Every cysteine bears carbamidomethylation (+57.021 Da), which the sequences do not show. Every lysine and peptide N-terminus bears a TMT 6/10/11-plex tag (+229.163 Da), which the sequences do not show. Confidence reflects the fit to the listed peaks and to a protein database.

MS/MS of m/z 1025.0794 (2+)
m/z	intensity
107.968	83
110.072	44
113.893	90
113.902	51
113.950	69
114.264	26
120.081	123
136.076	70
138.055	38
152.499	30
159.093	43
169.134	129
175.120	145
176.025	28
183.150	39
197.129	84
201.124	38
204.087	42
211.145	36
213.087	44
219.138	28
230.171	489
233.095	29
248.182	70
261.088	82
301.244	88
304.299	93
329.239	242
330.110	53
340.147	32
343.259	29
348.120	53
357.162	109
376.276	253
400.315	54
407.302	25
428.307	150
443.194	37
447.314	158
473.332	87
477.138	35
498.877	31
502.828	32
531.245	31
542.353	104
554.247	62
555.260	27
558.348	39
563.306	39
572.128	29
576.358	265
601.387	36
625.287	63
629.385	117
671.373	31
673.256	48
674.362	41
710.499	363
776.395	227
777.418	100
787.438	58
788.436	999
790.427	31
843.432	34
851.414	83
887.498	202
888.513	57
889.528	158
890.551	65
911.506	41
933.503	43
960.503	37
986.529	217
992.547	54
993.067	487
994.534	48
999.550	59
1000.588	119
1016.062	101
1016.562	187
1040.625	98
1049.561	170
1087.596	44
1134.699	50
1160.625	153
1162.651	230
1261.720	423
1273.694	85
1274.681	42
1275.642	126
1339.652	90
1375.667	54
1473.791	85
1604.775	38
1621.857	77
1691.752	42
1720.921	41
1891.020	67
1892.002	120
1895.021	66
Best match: VVNSFLCLVPDEAK
ID confidence: 99%
PTMs: only the fixed ones; Elemental formula: C87[13C]8H155N19[15N]2O26S; Calculated monoisotopic mass: 2048.1382 Da; Precursor error: +3.0 ppm; Bond coverage: 12 of 13; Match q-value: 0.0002; Neutral mass: 2048.144 Da
Matched peaks:
| m/z | ion |
|---|---|
| 376.276 | y(1) |
| 447.314 | y(2) |
| 576.358 | y(3) |
| 788.436 | y(5) |
| 887.498 | y(6) |
| 1000.588 | y(7) |
| 1160.625 | y(8) |
| 1273.694 | y(9) |
| 1621.857 | y(12) |
| 1720.921 | y(13) |
| 329.239 | b(1) |
| 428.307 | b(2) |
| 542.353 | b(3) |
| 629.385 | b(4) |
| 889.528 | b(6) |
| 1049.561 | b(7) |
| 1162.651 | b(8) |
| 1261.720 | b(9) |
| 1473.791 | b(11) |
| 558.348 | y(3)-H2O |
| 674.362 | y(4)-NH3 |
| 301.244 | a(1) |
| 400.315 | a(2) |
| 601.387 | a(4) |
| 1016.062 | p-H2O^2 |
| 1016.562 | p-NH3^2 |
| 169.134 | int VP-CO |
| 197.129 | int VP |
| 213.087 | int PD |
| 120.081 | immonium F |
| 230.171 | cleaved tag |

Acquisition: Organism(s): Rattus norvegicus. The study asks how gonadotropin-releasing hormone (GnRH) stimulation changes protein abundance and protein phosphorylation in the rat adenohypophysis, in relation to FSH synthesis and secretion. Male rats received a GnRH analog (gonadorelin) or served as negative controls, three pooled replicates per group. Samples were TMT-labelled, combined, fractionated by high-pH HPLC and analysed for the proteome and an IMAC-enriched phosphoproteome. Sample conditions: material: adenohypophysis; multiplexed conditions: negative control and GnRH (gonadorelin) treated. The proteins had been digested by trypsin. Tandem mass spectra were obtained on Q Exactive HF by means of HCD fragmentation.